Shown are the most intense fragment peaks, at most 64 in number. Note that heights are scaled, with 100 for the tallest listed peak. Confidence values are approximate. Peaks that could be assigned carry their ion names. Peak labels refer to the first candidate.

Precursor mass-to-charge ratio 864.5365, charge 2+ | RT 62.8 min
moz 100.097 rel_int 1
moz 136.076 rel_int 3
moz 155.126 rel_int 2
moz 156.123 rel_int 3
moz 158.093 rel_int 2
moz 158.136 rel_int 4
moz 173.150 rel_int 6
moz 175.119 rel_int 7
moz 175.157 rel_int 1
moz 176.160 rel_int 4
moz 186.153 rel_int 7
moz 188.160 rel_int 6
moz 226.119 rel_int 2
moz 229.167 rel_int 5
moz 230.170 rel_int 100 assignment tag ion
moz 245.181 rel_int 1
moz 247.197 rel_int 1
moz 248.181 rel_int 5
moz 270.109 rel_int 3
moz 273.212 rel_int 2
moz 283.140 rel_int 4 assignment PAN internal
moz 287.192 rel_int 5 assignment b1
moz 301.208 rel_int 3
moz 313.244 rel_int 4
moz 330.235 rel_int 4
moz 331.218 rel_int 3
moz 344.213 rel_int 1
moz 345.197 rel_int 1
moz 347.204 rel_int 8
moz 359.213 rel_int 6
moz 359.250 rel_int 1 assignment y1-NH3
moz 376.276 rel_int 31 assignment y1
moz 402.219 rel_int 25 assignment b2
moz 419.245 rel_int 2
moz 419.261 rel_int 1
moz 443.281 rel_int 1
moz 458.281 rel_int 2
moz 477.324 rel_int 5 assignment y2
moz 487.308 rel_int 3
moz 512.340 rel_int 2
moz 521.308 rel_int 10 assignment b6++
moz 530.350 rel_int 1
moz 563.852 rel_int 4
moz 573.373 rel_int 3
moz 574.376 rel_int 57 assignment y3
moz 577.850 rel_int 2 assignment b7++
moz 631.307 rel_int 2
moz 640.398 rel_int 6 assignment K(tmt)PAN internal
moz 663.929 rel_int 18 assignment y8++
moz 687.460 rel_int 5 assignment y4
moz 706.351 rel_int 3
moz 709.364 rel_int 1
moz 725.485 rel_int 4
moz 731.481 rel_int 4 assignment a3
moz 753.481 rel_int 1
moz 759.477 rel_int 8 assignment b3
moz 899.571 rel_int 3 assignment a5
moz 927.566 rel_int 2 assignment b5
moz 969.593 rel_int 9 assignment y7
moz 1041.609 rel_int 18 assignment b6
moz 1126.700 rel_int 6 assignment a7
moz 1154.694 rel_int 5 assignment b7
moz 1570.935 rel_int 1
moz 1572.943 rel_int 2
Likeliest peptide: (tmt)-GDK(tmt)PANIPTK(tmt)
Confidence: almost certain
Competing matches: none close
Elemental formula: C69[13C]12H137N16[15N]3O21
Calculated monoisotopic mass: 1727.0550 Da
Share of listed intensity explained: 72%
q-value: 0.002
Peptide ends: one end was not made by the enzyme
Order taken from the database: P4-A5

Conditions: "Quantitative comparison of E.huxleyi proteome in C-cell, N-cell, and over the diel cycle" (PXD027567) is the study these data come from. Sample origin: Emiliania huxleyi. Proteins were proteolysed with trypsin. Run on Q Exactive HF, fragmented with HCD.